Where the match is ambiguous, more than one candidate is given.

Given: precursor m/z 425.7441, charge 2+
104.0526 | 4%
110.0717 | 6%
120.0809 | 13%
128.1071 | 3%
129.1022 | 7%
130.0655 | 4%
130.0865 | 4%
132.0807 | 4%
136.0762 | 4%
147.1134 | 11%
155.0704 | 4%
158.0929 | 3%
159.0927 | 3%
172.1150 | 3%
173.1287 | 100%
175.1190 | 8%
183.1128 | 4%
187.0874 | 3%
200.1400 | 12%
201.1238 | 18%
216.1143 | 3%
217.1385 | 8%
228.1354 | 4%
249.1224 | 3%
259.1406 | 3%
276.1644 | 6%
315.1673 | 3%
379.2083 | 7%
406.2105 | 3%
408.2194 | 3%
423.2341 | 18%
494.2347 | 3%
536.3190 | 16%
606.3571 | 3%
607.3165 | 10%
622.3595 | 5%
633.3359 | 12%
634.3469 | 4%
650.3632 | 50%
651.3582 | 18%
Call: SLNLFTR (firm)
Modifications: none
Formula: C38H63N11O11
Error: +3.3 ppm
Intensity explained: 69%
Bonds covered: 5 of 6
Fragment annotation: 120.08: imm. F | 158.09: y1-NH3+ | 173.13: a2+ | 175.12: y1+ | 183.11: b2-H2O+ | 200.14: internal LN-CO | 201.12: b2+ | 228.14: internal LN | 249.12: internal FT | 259.14: y2-NH3+ | 276.16: y2+ | 315.17: b3+ | 406.21: y3-NH3+ | 423.23: y3+ | 536.32: y4+ | 633.34: y5-NH3+ | 650.36: y5+

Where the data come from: Sample conditions: organism: Plasmodium falciparum; strain: NF54; extract: streptavidin pull-down of biotinylated proteins; method: nanoLC-MS/MS Orbitrap Exploris 480 DDA positive mode. The enzyme used for digestion was trypsin. How were the ions fragmented? By HCD.